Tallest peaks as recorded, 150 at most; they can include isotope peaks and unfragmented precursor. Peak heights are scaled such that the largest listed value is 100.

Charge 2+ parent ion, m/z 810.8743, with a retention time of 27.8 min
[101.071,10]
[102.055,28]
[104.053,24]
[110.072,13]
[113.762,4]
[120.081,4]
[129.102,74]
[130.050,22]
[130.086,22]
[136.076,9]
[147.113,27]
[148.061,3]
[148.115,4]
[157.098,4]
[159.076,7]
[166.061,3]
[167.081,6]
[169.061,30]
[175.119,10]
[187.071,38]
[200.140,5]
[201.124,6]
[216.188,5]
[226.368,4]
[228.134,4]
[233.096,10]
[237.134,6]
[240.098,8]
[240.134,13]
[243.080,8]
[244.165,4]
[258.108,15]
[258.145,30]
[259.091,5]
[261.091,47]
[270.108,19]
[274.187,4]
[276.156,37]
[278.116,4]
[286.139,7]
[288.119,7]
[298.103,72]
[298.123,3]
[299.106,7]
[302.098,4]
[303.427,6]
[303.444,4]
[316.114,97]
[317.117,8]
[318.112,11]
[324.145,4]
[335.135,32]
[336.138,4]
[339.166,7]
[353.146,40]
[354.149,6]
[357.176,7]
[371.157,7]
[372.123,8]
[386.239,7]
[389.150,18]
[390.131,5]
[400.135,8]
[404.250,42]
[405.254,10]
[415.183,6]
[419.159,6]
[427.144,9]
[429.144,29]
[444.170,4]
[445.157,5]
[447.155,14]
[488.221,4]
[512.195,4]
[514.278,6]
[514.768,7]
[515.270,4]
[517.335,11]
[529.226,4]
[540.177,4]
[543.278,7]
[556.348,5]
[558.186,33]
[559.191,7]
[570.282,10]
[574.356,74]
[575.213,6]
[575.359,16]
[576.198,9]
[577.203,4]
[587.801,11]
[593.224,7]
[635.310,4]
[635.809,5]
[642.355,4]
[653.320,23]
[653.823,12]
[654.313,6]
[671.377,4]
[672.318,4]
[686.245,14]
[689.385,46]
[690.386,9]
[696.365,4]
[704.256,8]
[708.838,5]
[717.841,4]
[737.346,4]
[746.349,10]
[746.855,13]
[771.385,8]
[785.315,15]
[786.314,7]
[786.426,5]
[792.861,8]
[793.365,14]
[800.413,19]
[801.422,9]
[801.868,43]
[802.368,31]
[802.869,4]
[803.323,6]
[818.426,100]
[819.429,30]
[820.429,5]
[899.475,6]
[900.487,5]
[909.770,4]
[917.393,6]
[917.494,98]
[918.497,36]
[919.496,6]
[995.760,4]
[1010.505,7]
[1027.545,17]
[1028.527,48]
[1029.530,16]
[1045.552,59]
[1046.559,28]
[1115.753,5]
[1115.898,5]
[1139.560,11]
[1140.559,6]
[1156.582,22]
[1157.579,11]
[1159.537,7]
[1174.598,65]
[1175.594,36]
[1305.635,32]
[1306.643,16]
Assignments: 818.426 y7, 917.494 y8, 316.114 b3, 574.356 y5, 129.102 y1-H2O, 298.103 b3-H2O, 1174.598 y10, 1045.552 y9, 1028.527 y9-NH3, 261.091 internal EM, 689.385 y6, 801.868 prec-H2O^2, 404.250 y3, 187.071 b2, 276.156 y2, 918.497 y8 isotope, 1175.594 y10 isotope, 558.186 b5-H2O, 1305.635 y11, 802.368 prec-H2O^2 isotope, 258.145 y2-H2O, 169.061 b2-H2O, 819.429 y7 isotope, 429.144 b4-H2O, 102.055 a1, 1046.559 y9 isotope, 147.113 y1, 104.053 Imm-M, 653.320 y11^2, 1156.582 y10-H2O, 130.086 y1-NH3, 800.413 y7-H2O, 389.150 internal MEQ, 1027.545 y9-H2O, 1306.643 y11 isotope, 1029.530 y9-NH3 isotope, 575.359 y5 isotope, 258.108 internal EQ, 785.315 b7-H2O, 686.245 b6-H2O, 447.155 b4, 746.855 y13^2 isotope, 653.823 y11^2 isotope, 1157.579 y10-H2O isotope, 517.335 y4, 318.112 internal GEM, 587.801 y10^2, 101.071 Imm-Q, 746.349 y13^2, 405.254 y3 isotope, 233.096 internal EM-CO, 690.386 y6 isotope, 576.198 b5, 801.422 y7-H2O isotope, 240.098 internal EQ-H2O, 243.080 internal EM-H2O, 372.123 internal EME-H2O, 704.256 b6, 317.117 b3 isotope, 299.106 b3-H2O isotope, 339.166 internal EQV-H2O, 559.191 b5-H2O isotope, 514.768 y9-NH3^2, 386.239 y3-H2O, 159.076 a2, 786.314 b7-H2O isotope, 288.119 a3, 357.176 internal EQV, 286.139 internal N[Deamidated]GL, 415.183 internal EN[Deamidated]GL, 514.278 y9-H2O^2, 899.475 y8-H2O, 419.159 a4, 803.323 b7, 919.496 y8 2nd isotope, 708.838 y12-H2O^2, 820.429 y7 2nd isotope, 556.348 y5-H2O, 390.131 internal EME, 200.140 internal QV-CO, 802.869 prec-H2O^2 2nd isotope, 737.346 y13-H2O^2, 671.377 y6-H2O, 148.115 y1 isotope, 717.841 y12^2, 515.270 y9-NH3^2 isotope, 577.203 b5 isotope, 302.098 internal EN[Deamidated]G, 488.221 internal MEQV, 228.134 internal QV
Likeliest peptide: EGEMEQVEN[Deamidated]GLKEK
P(correct): 99%
Next best: none
Modifications: deamidation on N9
Formula: C66H109N17O28S
Calculated mass: 1619.7349 Da
Share of listed intensity explained: 81%
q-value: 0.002
Observed mass: 1619.734 Da
Stretches of unproven order: none

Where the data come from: Cleavage enzyme: trypsin. The instrument used was Q Exactive HF-X.